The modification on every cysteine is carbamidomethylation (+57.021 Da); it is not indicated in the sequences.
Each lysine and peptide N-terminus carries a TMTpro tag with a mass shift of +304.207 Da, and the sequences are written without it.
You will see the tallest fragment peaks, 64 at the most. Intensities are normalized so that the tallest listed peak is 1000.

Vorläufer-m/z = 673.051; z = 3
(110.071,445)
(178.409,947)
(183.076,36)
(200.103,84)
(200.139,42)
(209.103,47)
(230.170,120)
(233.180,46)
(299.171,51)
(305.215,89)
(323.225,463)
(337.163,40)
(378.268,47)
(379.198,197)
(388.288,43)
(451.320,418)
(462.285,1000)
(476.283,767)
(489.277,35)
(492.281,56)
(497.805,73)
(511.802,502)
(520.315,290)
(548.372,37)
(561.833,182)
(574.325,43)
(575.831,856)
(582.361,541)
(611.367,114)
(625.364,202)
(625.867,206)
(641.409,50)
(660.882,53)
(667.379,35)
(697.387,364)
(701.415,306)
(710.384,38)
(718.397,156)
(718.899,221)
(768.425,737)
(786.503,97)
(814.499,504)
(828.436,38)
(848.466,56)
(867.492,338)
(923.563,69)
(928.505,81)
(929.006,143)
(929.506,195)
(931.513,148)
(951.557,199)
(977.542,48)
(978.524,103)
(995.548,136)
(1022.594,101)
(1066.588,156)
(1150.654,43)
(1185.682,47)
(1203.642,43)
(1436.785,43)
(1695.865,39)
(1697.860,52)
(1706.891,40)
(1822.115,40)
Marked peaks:
451.320: y1 +K
582.361: y2 +M
697.387: y3 +D
768.425: y4 +A
867.492: y5 +V
995.548: y6 +Q
1066.588: y7 +A
1203.642: y8 +H
701.415: b4
814.499: b5 +L
951.557: b6 +H
476.283: b6++
1022.594: b7 +A
511.802: b7++
1150.654: b8 +Q
575.831: b8++
625.364: b9++ +V
660.882: b10++ +A
718.397: b11++ +D
977.542: y6-H2O
978.524: y6-NH3
489.277: y6-H2O++
786.503: a5
923.563: a6
667.379: precursor-NH3+++
200.103: int. AQ
209.103: int. HA
299.171: int. AQV
337.163: int. HAQ
110.071: H immonium
305.215: intact tag
625.867: b9++ iso1
718.899: b11++ iso1
Proposed sequence: Q[-17.0265]IATLHAQVADMK
Confidence: 0.70

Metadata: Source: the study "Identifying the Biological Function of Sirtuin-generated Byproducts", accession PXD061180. In terms of species, the sample is from Homo sapiens. Sample conditions: strain: HCT116; material: cell lysate; extract: soluble fraction after 48-58 °C heat gradient; multiplexed treatments: water control, O-acetyl-ADP-ribose, ADP-ribose, nicotinamide, NAD, AMP (1 mM each). Protein cleavage by trypsin. Recorded with HCD fragmentation (instrument: Orbitrap Fusion Lumos).